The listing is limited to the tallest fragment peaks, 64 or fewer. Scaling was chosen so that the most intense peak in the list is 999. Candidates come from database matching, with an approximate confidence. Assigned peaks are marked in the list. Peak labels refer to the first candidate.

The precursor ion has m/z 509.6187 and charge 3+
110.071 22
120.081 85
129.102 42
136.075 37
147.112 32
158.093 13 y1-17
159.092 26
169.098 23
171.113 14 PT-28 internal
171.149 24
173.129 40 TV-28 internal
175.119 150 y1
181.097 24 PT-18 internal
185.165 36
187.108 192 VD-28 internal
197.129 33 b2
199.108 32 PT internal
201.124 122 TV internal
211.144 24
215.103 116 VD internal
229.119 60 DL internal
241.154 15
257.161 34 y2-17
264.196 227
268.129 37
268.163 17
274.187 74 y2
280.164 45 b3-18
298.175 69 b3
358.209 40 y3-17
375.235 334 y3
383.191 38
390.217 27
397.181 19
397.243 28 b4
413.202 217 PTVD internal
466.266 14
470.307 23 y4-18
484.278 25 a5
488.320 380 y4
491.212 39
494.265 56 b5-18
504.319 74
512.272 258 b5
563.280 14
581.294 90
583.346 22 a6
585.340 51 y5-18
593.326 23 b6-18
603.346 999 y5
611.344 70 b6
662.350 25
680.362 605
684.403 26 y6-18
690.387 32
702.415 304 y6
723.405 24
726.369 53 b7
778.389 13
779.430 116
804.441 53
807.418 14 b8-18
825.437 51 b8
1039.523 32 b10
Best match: VPTVDVS(fo)VVDLTVR, probability 0.90
Formula: C67H115N17O23
Monoisotopic mass: 1525.8352 Da
Explained intensity: 69%
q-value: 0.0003

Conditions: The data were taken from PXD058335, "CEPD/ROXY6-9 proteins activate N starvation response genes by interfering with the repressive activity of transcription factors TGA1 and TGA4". Sample origin: Arabidopsis thaliana. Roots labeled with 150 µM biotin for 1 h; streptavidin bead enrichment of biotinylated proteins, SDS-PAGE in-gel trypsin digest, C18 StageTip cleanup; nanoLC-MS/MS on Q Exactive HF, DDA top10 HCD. Sample details: strain: Col-0; material: root; treatment: biotin 150 µM, 1 h; extract: streptavidin pull-down of biotinylated proteins. Protein digestion was performed with trypsin. Acquisition instrument: Q Exactive HF. These are deconvoluted peaks, so an ion of higher charge, the precursor included, can appear at its 1+ m/z.